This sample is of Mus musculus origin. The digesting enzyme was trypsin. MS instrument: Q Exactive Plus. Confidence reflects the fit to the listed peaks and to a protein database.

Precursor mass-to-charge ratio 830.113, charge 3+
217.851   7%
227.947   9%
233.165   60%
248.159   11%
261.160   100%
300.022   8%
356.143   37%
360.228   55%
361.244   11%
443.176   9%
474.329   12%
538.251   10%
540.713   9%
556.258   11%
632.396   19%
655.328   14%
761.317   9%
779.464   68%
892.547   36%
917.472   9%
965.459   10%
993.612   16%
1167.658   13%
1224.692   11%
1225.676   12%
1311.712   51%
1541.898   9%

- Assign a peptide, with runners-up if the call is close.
  LFVYPEESLVSGSSTLFSALLTK
Reliability: very strong
Other candidates: none

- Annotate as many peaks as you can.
  m/z 248.16: y2+ +TK
m/z 361.24: y3+ +L
m/z 474.33: y4+ +L
m/z 632.40: y6+ +SA
m/z 779.46: y7+ +F
m/z 892.55: y8+ +L
m/z 1167.66: y11+ +SST
m/z 1224.69: y12+ +G
m/z 1311.71: y13+ +S
m/z 261.16: b2+ +LF
m/z 360.23: b3+ +V
m/z 965.46: b8+
m/z 233.17: a2+
m/z 356.14: internal-PEE
m/z 443.18: internal-PEES
m/z 556.26: internal-PEESL
m/z 655.33: internal-PEESLV

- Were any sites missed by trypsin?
  Missed cleavages: none.

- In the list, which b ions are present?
  b2, b3 and b8.

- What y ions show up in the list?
  y2, y3, y4, y6, y7, y8, y11, y12 and y13.

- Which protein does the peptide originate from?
  X-ray repair cross-complementing protein 6 (Xrcc6, P23475), residues 364 to 386.